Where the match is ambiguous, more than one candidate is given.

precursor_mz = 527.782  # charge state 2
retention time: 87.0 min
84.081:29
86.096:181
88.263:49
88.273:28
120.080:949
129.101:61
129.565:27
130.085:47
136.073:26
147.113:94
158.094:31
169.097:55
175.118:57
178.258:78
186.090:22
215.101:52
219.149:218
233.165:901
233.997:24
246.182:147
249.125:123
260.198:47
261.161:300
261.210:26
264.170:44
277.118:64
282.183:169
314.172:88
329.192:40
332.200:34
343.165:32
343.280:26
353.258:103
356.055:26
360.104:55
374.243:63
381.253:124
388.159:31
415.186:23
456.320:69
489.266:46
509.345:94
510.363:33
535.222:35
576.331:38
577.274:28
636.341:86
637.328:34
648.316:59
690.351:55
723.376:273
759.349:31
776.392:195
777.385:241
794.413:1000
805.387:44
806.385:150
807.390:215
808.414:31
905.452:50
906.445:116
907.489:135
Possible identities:
* FLASFDNLK | 99%
Formula: C50H75N11O14; Neutral mass: 1053.549 Da
Marked peaks:
147.113  y1 +K
260.198  y2 +L
374.243  y3 +N
489.266  y4 +D
636.341  y5 +F
723.376  y6 +S
794.413  y7 +A
907.489  y8 +L
261.161  b2 +FL
332.200  b3 +A
130.085  y1-NH3
776.392  y7-H2O
777.385  y7-NH3
233.165  a2
343.165  internal-DNL
84.081  immonium K-NH3
86.096  immonium L/I
120.080  immonium F

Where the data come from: Protein digestion was performed with trypsin. The spectra were recorded with HCD fragmentation.